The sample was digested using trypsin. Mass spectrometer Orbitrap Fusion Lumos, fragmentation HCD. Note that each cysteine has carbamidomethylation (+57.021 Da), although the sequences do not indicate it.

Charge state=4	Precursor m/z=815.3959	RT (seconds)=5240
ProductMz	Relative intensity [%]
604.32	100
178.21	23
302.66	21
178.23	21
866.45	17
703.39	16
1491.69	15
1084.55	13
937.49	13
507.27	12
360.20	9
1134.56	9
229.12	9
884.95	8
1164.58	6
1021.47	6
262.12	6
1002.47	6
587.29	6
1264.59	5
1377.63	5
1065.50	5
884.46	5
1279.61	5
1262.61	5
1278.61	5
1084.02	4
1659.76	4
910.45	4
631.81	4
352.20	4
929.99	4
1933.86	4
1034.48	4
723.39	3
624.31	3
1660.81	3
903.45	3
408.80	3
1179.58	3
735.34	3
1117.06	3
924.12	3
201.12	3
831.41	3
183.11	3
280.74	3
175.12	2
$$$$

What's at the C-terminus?
R (arginine).

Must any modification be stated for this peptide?
Yes. What should be reported: a diglycine remnant of ubiquitin on K18.

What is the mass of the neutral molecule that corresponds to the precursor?
It comes to 3257.554 Da, via (m/z − 1.00728) × 4.

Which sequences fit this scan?
LDFNPDRYLQDNPASGEK[+114.0429]FAYVPFGAGR [99%]

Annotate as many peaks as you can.
y1 at 175.12, y4 at 360.20, y5 at 507.27, y6 at 604.32, y6^2 at 302.66, y7 at 703.39, y7^2 at 352.20, y8 at 866.45, y9 at 937.49, y10 at 1084.55, y16^2 at 884.46, b2 at 229.12, b8 at 1021.47, b9 at 1134.56, b10 at 1262.61, b10^2 at 631.81, b11 at 1377.63, b12 at 1491.69, b14 at 1659.76, b21^2 at 1278.61, y6-NH3 at 587.29, a2 at 201.12, int. FN at 262.12

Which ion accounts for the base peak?
The peak at m/z 604.32 belongs to y6, i.e. the last 6 residues (PFGAGR), charge 1+.

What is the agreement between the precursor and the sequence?
With a calculated m/z of 815.3955, the error comes to +0.5 ppm.

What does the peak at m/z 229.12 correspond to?
The identity of the m/z 229.12 peak is b2: the first 2 residues (LD), charge 1+.